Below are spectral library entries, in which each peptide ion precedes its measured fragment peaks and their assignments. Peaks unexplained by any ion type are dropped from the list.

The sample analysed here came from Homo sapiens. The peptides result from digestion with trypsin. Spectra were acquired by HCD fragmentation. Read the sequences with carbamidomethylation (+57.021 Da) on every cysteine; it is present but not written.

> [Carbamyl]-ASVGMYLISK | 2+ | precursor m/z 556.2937
ion at 129.102, 7 "y1-H2O"
ion at 130.087, 2 "y1-NH3"
ion at 136.075, 9 "immonium Y"
ion at 147.113, 7 "y1"
ion at 157.097, 3 "internal VG"
ion at 159.113, 11 "internal SV-CO"
ion at 174.087, 5 "a2"
ion at 184.072, 13 "b2-H2O"
ion at 187.109, 1 "internal SV"
ion at 201.123, 6 "internal IS"
ion at 202.082, 22 "b2"
ion at 216.134, 2 "y2-H2O"
ion at 234.145, 22 "y2"
ion at 244.129, 2 "internal SVG"
ion at 249.160, 2 "internal YL-CO"
ion at 267.115, 1 "internal MY-CO"
ion at 273.155, 5 "a3"
ion at 277.154, 5 "internal YL"
ion at 283.140, 15 "b3-H2O"
ion at 295.110, 5 "internal MY"
ion at 301.150, 5 "b3"
ion at 347.229, 19 "y3"
ion at 352.132, 31 "internal GMY"
ion at 358.172, 16 "b4"
ion at 408.195, 6 "internal MYL"
ion at 460.311, 14 "y4"
ion at 465.217, 27 "internal GMYL"
ion at 489.213, 6 "b5"
ion at 623.377, 20 "y5"
ion at 754.415, 9 "y6"
ion at 811.437, 100 "y7"
ion at 910.507, 13 "y8"
ion at 997.531, 11 "y9"
Estimated confidence: 0.99

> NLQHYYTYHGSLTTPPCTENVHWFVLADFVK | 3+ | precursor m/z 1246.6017
ion at 101.071, 5 "immonium Q"
ion at 110.071, 8 "immonium H"
ion at 129.102, 4 "y1-H2O"
ion at 130.087, 5 "y1-NH3"
ion at 147.113, 10 "y1"
ion at 200.139, 9 "a2"
ion at 228.134, 5 "b2"
ion at 246.181, 6 "y2"
ion at 356.193, 7 "b3"
ion at 393.250, 13 "y3"
ion at 465.256, 4 "a4"
ion at 493.252, 15 "b4"
ion at 508.277, 8 "y4"
ion at 579.316, 9 "y5"
ion at 628.320, 4 "a5"
ion at 631.339, 6 "y10 2+"
ion at 639.292, 6 "b10 2+"
ion at 656.315, 17 "b5"
ion at 682.806, 14 "b11 2+"
ion at 692.398, 11 "y6"
ion at 730.339, 5 "b12-H2O 2+"
ion at 739.349, 10 "b12 2+"
ion at 780.866, 12 "b13-H2O 2+"
ion at 781.370, 13 "b13-H2O 2+ M+1"
ion at 789.868, 7 "b13 2+"
ion at 791.467, 7 "y7"
ion at 819.381, 13 "b6"
ion at 831.389, 19 "b14-H2O 2+"
ion at 840.395, 14 "b14 2+"
ion at 879.920, 8 "b15-H2O 2+"
ion at 920.428, 6 "b7"
ion at 938.537, 13 "y8"
ion at 981.485, 6 "y16 2+"
ion at 1021.503, 7 "y17-NH3 2+"
ion at 1030.010, 100 "y17 2+"
ion at 1065.483, 6 "b8-H2O"
ion at 1080.527, 8 "y18 2+"
ion at 1081.029, 12 "y18 2+ M+1"
ion at 1083.494, 8 "b8"
ion at 1124.617, 18 "y9"
ion at 1189.536, 5 "b20 2+"
ion at 1220.553, 14 "b9"
ion at 1239.053, 5 "b21 2+"
ion at 1239.563, 12 "b21 2+ M+1"
ion at 1240.604, 7 "precursor-H2O 3+"
ion at 1240.932, 21 "precursor-NH3 3+"
ion at 1259.629, 4 "y22 2+"
ion at 1260.121, 8 "y22 2+ M+1"
ion at 1261.672, 20 "y10"
ion at 1307.595, 11 "b22 2+"
ion at 1328.155, 6 "y23 2+"
ion at 1328.653, 13 "y23 2+ M+1"
ion at 1460.208, 6 "y25 2+"
ion at 1477.677, 6 "b12"
ion at 1541.736, 6 "y26 2+"
ion at 1542.246, 13 "y26 2+ M+1"
ion at 1560.727, 6 "b13-H2O"
ion at 1578.745, 8 "b13"
ion at 1623.280, 5 "y27 2+"
ion at 1623.775, 14 "y27 2+ M+1"
ion at 1661.770, 21 "b14-H2O"
ion at 1673.267, 8 "b28 2+"
ion at 1679.783, 27 "b14"
ion at 1691.798, 5 "y28 2+"
ion at 1747.321, 8 "y29-NH3 2+"
ion at 1961.959, 15 "y16"
Estimated confidence: 0.99